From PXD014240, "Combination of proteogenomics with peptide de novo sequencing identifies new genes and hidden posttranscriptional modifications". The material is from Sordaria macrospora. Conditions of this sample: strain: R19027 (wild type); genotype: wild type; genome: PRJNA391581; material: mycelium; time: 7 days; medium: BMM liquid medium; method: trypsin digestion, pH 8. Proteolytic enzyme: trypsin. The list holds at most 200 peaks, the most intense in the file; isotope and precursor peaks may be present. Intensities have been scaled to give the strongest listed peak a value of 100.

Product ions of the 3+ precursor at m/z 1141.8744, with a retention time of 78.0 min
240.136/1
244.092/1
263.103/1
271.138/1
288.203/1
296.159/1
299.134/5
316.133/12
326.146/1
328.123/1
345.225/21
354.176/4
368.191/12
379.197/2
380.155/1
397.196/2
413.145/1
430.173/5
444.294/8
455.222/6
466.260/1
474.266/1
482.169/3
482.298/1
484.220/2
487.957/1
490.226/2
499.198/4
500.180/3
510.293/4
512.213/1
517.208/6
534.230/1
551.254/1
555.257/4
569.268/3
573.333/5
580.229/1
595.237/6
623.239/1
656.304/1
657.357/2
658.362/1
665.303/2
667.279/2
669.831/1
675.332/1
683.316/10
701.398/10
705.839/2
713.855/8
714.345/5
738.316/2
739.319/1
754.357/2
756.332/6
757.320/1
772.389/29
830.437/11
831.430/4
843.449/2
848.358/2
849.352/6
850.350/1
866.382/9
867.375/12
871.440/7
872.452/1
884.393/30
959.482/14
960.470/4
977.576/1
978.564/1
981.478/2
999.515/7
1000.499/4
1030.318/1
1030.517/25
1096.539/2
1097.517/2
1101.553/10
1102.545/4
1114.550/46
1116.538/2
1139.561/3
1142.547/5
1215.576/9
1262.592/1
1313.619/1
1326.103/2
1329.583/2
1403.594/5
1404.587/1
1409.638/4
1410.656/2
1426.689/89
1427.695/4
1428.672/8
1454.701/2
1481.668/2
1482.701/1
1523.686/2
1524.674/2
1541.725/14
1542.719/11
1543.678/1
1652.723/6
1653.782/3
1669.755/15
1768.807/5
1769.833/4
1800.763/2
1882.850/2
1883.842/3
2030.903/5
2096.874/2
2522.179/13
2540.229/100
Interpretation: SNPMSPAAQPPTTIFDVQDPNNAAEEQEVGLR
How sure: almost certain
PTMs: none
Theoretical neutral mass: 3422.6049 Da
Mass error: -1.0 ppm
Matched intensity: 65%
Bond coverage: 17 of 31
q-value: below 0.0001
From protein: Uncharacterized protein (SMACR_09012, A0A8S8ZZQ6)
Organism: Sordaria macrospora
Observed mass: 3422.601 Da
Peak assignments: 288.203 -> y2, 345.225 -> y3, 444.294 -> y4, 573.333 -> y5, 701.398 -> y6, 830.437 -> y7, 959.482 -> y8, 1030.517 -> y9, 1101.553 -> y10, 1426.689 -> y13, 713.855 -> y13^2, 1541.725 -> y14, 1669.755 -> y15, 2540.229 -> y23, 299.134 -> b3, 430.173 -> b4, 517.208 -> b5, 756.332 -> b8, 884.393 -> b9, 1523.686 -> y14-H2O, 1524.674 -> y14-NH3, 2522.179 -> y23-H2O, 413.145 -> b4-NH3, 499.198 -> b5-H2O, 500.180 -> b5-NH3, 667.279 -> b7-H2O, 738.316 -> b8-H2O, 866.382 -> b9-H2O, 867.375 -> b9-NH3, 1262.592 -> b13-H2O, 271.138 -> a3, 240.136 -> internal PAA, 244.092 -> internal QD, 263.103 -> internal FD, 296.159 -> internal PPT, 316.133 -> internal PMS, 326.146 -> internal PNN, 368.191 -> internal PAAQ, 484.220 -> internal PMSPA, 490.226 -> internal FDVQ, 510.293 -> internal PPTTI, 555.257 -> internal PMSPAA, 657.357 -> internal PPTTIF, 675.332 -> internal PTTIFD, 658.362 -> internal PPTTIF M+1, 739.319 -> b8-H2O M+1, 1427.695 -> y13 M+1, 1542.719 -> y14 M+1